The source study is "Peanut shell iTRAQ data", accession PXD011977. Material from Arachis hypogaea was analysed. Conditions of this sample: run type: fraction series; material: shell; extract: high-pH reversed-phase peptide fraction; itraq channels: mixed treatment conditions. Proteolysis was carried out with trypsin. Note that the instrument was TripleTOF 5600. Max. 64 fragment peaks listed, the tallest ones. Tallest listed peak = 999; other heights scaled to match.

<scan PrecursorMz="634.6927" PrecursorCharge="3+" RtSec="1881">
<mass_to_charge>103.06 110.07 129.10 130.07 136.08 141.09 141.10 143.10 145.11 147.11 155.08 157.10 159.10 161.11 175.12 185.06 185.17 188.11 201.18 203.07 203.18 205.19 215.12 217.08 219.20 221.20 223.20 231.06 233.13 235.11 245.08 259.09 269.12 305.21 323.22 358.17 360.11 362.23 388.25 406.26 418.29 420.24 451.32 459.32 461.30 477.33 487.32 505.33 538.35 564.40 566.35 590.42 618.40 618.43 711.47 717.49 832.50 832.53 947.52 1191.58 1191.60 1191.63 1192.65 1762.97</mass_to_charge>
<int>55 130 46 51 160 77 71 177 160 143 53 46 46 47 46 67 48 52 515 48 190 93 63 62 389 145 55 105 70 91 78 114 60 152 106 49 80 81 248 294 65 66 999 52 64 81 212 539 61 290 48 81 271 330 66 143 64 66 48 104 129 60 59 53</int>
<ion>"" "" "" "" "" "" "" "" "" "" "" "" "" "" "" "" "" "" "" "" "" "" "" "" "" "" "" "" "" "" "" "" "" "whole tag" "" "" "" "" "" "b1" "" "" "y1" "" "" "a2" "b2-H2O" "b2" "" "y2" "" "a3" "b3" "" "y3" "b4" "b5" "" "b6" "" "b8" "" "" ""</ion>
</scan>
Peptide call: (itraq8)-TVLVDN(deam)EDFLK(itraq8)
Match probability: 0.98
Formula: C72[13C]14H140N18[15N]2O27; Theoretical neutral mass: 1901.0607 Da; Explained intensity: 40%; Bonds covered: 9 of 10; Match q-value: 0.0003; Neutral mass: 1901.056 Da